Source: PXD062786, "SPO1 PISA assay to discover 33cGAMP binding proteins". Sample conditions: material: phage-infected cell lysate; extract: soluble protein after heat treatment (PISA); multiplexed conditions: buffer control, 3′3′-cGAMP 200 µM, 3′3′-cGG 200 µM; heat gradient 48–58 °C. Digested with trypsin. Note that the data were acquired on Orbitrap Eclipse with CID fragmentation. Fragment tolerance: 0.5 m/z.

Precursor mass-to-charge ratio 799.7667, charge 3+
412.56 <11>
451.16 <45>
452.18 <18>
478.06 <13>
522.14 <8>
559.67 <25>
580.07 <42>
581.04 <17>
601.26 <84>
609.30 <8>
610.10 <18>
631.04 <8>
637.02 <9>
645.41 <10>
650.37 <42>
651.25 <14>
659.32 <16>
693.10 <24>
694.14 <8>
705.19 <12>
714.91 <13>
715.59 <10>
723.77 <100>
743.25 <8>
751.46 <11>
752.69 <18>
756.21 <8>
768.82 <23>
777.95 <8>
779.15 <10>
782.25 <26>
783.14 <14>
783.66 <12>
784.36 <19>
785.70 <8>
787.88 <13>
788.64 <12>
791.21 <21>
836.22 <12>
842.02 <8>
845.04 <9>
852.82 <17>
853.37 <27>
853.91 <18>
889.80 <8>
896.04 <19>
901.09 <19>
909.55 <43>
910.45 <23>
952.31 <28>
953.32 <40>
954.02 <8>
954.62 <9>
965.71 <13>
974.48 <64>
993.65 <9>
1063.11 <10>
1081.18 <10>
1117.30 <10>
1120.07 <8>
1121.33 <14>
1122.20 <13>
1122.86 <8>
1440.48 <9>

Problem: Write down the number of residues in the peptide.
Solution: A total of 16 residues.

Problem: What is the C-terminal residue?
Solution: Lysine [K].

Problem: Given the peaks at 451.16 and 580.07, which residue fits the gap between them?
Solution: The difference is 128.91, which corresponds to glutamate (E), residue mass 129.04.

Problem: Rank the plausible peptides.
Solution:
  [+304.2071]-ILHDNGYTVQGSDIEK[+304.2071] | 99%

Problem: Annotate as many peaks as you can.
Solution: y1 (451.16); y1 13C (452.18); y2 (580.07); y2 13C (581.04); b8-NH3++ or b8-H2O++ (601.26); b8++ (610.10); b9-H2O++ or b3-H2O (650.37); b9++ (659.32); y3 (693.10); y3 13C (694.14); b10++ (723.77); y4-NH3 (791.21); b13++ (852.82); b14++ (909.55); y6 (952.31); b15++ (974.48); b7 (1117.30)